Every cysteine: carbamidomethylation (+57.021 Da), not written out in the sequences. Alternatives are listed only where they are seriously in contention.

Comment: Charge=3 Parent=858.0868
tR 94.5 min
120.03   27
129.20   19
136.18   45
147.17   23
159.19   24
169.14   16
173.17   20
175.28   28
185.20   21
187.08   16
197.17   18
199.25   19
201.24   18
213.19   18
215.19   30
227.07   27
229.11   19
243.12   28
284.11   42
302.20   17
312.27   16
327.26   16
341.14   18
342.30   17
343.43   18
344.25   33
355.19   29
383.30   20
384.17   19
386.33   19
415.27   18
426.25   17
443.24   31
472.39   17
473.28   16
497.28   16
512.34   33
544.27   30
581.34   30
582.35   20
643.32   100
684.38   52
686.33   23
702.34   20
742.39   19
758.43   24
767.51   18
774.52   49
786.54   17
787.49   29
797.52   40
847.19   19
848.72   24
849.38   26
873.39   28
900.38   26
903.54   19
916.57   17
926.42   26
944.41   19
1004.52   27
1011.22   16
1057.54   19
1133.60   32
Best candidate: (+26)-TTDVTGTIELPEGVEMVMPGDNIK (prob. 80%); else none of these (prob. 20%)
Measured neutral mass: 2571.239 Da
Labelled peaks: 147.17 is y1+, 201.24 is a2+, 229.11 is b2+, 344.25 is b3+, 415.27 is a4+, 443.24 is b4+, 544.27 is b5+, 643.32 is y6+, 684.38 is b7-H2O+, 702.34 is b7+, 758.43 is y14++, 774.52 is y7+, 787.49 is a8+, 797.52 is b8-H2O+, 873.39 is y8+, 944.41 is b9+, 1004.52 is y9+, 1057.54 is b10+, 1133.60 is y10+

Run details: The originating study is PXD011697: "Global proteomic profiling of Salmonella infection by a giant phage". The proteins were cleaved with trypsin. The spectra were recorded on Orbitrap Fusion Lumos. Expect fragment mass errors of up to 0.5 m/z.